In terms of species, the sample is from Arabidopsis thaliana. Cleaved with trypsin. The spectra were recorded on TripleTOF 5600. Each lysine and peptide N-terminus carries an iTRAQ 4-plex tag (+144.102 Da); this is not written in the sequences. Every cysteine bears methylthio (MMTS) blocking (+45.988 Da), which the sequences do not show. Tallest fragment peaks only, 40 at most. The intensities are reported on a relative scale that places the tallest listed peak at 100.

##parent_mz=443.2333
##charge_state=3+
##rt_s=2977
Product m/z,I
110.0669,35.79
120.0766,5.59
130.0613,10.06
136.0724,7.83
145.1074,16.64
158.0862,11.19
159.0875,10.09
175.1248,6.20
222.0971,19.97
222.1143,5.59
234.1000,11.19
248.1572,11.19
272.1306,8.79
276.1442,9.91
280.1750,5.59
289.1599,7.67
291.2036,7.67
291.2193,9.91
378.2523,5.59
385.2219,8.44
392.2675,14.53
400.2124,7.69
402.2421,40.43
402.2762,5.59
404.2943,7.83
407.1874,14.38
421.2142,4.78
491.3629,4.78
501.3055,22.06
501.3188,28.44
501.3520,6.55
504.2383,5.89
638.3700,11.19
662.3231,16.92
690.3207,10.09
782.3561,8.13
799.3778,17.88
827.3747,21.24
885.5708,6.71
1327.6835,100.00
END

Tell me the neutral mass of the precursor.
Evaluating 3 × (m/z − 1.00728) gives 1326.678 Da.

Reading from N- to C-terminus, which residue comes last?
R, arginine.

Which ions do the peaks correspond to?
y3+ +GGR at 289.1599; y4+ +L at 402.2421; y5+ +V at 501.3188; y6+ +H at 638.3700; b1+ +M at 276.1442; b2+ +M at 407.1874; b3+ +P at 504.2383; b4+ +W at 690.3207; b5+ +H at 827.3747; y3-NH3+ at 272.1306; y4-NH3+ at 385.2219; a1+ at 248.1572; a4+ at 662.3231; a5+ at 799.3778; parent+ at 1327.6835; cleaved tag at 145.1074

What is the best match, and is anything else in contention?
MMPWHVLGGR
P(correct): 0.99

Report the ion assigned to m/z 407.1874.
m/z 407.1874 = b2+; the first 2 residues (MM), charge 1+.

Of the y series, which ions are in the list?
y3, y4, y5 and y6.